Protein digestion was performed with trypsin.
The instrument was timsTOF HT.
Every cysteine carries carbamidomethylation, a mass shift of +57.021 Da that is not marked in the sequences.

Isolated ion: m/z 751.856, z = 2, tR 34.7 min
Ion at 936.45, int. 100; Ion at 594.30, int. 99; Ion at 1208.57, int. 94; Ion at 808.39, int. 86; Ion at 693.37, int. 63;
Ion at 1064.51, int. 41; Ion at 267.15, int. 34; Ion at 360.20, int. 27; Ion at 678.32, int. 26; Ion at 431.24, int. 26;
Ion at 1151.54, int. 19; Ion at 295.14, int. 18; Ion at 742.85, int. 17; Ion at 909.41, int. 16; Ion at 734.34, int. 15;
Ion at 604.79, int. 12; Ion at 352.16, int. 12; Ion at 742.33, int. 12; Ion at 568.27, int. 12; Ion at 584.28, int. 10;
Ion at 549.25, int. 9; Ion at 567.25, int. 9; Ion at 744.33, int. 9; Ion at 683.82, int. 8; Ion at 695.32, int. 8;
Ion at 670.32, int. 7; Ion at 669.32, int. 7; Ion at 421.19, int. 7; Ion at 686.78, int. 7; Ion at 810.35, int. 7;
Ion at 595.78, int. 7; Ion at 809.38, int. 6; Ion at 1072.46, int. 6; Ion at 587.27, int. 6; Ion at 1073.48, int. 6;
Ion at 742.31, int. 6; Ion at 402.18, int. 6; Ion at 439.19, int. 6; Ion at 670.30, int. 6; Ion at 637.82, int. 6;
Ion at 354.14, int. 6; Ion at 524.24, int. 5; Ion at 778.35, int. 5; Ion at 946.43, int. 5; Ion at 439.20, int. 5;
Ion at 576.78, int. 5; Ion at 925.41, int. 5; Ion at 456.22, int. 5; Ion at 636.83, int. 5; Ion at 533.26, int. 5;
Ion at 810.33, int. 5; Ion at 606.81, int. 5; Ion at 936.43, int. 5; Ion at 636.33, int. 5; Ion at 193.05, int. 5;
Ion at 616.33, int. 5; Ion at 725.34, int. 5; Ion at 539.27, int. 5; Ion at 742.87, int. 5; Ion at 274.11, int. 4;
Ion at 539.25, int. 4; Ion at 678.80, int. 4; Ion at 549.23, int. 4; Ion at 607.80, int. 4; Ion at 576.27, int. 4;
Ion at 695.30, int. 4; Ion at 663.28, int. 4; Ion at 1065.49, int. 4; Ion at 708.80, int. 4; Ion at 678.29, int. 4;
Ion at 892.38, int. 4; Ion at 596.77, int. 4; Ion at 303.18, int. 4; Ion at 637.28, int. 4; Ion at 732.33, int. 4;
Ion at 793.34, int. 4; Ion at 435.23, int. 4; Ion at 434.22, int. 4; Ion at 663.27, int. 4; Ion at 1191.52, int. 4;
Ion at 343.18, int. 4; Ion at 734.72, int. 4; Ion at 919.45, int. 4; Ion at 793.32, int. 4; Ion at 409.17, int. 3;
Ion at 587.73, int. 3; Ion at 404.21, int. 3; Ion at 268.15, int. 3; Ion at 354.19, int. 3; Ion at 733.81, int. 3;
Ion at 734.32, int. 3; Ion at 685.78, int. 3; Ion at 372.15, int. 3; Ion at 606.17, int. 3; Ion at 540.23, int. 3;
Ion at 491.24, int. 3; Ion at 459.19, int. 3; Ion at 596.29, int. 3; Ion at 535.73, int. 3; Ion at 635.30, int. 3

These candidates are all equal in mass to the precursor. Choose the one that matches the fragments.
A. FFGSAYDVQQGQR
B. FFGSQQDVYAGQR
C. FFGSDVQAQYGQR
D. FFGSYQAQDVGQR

FFGSQQDVYAGQR, choice B.

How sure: very high, 99%
Peak identities:
303.18  y2
360.20  y3
431.24  y4
594.30  y5
693.37  y6
808.39  y7
936.45  y8
1064.51  y9
1151.54  y10
576.27  y10 2+
1208.57  y11
604.79  y11 2+
678.32  y12 2+
295.14  b2
352.16  b3
439.20  b4
567.25  b5
695.32  b6
810.35  b7
909.41  b8
1072.46  b9
343.18  y3-NH3
524.24  y9-NH3 2+
1191.52  y11-NH3
595.78  y11-H2O 2+
669.32  y12-H2O 2+
421.19  b4-H2O
549.25  b5-H2O
678.29  b6-NH3
793.32  b7-NH3
892.38  b8-NH3
267.15  a2
742.85  prec-H2O 2+
576.78  y10 2+ 13C